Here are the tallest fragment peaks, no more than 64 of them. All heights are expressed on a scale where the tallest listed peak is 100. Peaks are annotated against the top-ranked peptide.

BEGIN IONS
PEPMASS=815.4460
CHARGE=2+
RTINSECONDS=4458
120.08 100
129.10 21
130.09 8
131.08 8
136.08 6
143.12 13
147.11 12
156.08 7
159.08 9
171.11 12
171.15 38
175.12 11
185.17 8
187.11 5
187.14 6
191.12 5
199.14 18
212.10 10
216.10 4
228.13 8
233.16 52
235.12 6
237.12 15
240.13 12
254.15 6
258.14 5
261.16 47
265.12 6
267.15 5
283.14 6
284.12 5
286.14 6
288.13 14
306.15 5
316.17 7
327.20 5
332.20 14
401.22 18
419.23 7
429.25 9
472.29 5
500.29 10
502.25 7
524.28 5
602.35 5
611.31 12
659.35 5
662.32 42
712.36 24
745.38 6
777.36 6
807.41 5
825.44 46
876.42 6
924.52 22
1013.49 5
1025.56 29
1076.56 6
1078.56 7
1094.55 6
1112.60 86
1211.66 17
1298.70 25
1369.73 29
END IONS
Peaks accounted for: 120.08 -> imm. F, 131.08 -> internal AS-CO, 136.08 -> imm. Y, 159.08 -> internal AS, 175.12 -> y1, 187.11 -> internal SV, 233.16 -> a2, 240.13 -> internal ASV-H2O, 258.14 -> internal ASV, 261.16 -> b2, 332.20 -> b3, 401.22 -> b4-H2O, 419.23 -> b4, 500.29 -> b5-H2O, 524.28 -> y3, 611.31 -> y4, 712.36 -> y5, 825.44 -> y6, 924.52 -> y7, 1025.56 -> y8, 1112.60 -> y9, 1211.66 -> y10, 1298.70 -> y11, 1369.73 -> y12
Match: FLASVSTVLTSK(cm)YR
Estimated confidence: 0.75
Neutral mass: 1628.877 Da

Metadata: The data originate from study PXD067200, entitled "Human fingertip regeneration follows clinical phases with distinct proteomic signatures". Sample: Homo sapiens. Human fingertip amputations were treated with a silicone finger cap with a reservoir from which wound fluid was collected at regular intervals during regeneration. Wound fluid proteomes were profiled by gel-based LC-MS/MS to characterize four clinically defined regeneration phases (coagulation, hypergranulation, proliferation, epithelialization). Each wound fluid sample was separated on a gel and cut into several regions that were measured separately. The sample: material: wound fluid; clinical group: fingertip amputation wound; treatment: silicone finger cap. Proteins were cut into peptides with trypsin. MS used: Q Exactive HF.